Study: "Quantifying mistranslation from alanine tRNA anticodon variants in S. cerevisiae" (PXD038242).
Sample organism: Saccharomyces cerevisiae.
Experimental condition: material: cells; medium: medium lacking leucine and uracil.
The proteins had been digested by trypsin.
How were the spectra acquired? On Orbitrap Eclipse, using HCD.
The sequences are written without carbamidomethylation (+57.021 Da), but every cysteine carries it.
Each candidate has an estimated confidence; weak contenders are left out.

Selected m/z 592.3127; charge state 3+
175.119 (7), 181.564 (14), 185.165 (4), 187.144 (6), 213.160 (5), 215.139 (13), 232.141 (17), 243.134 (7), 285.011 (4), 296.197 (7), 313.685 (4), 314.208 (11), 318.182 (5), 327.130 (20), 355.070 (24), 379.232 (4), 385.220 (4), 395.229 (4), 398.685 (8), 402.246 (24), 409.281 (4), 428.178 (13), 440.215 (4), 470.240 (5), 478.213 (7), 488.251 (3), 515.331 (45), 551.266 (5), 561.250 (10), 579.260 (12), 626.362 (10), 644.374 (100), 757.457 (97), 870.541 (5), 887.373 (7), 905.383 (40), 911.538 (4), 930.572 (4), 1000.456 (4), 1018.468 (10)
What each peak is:
175.119 y1 +R
232.141 y2 +G
402.246 y3 +K[Acetyl]
515.331 y4 +L
644.374 y5 +E
757.457 y6 +I
379.232 y6²⁺
870.541 y7 +I
318.182 b3 +LGF
478.213 b4 +C
579.260 b5 +T
905.383 b8 +PND
1018.468 b9 +I
385.220 y3-NH3
626.362 y5-H2O
313.685 y5-H2O²⁺
561.250 b5-H2O
887.373 b8-H2O
1000.456 b9-H2O
551.266 a5
215.139 int(IE-CO)
243.134 int(IE)
327.130 int(PND)
428.178 int(TPND)
440.215 int(PNDI)
Likeliest peptide: LGFCTPNDIIELK[Acetyl]GR, probability 99%
Chemical formula: C78H127N21O24S | Precursor error: +4.5 ppm | Cleavages seen: 10 of 14 | Source protein: ATP-dependent RNA helicase DOB1 (MTR4, P47047) | Residues: 892-906